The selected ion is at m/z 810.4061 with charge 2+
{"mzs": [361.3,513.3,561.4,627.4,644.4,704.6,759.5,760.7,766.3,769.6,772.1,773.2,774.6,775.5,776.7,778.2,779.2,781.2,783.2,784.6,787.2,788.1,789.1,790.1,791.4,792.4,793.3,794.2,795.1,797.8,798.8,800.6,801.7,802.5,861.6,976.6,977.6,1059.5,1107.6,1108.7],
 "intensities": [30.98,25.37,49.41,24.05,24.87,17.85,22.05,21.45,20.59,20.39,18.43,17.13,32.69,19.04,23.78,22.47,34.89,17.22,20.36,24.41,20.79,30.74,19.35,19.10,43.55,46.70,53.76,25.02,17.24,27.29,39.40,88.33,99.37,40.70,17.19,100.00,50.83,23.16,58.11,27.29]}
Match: VLDNAMN[Deamidated]SNVTVVSR (confidence 0.95)
Calculated mass: 1618.7985 Da
Mass error: -0.5 ppm
Bonds covered: 7 of 14
Protein's organism: Homo sapiens
Measured neutral mass: 1618.798 Da
Order not fixed by the main ion series: V1-L2, D3-A5, N9-V10, T11-V12, V13-R15
Assignments: 361.3 [y3]; 513.3 [b5]; 561.4 [y5]; 627.4 [b6-17]; 644.4 [b6]; 704.6 [y13^2]; 759.5 [b7]; 774.6 [y7]; 775.5 [y7 isotope]; 801.7 [precursor-18^2]; 861.6 [y8]; 976.6 [y9]; 977.6 [y9 isotope]; 1059.5 [b10]; 1107.6 [y10]; 1108.7 [y10 isotope]

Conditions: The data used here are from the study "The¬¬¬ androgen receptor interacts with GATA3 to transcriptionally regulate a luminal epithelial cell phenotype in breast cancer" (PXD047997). Sample: Homo sapiens. Recorded for this sample: material: breast cancer cell line chromatin; extract: chromatin immunoprecipitation (RIME). Proteins were digested with trypsin. Fragmentation: CID; instrument: LTQ Orbitrap Velos. Fragment tolerance: 0.5 m/z.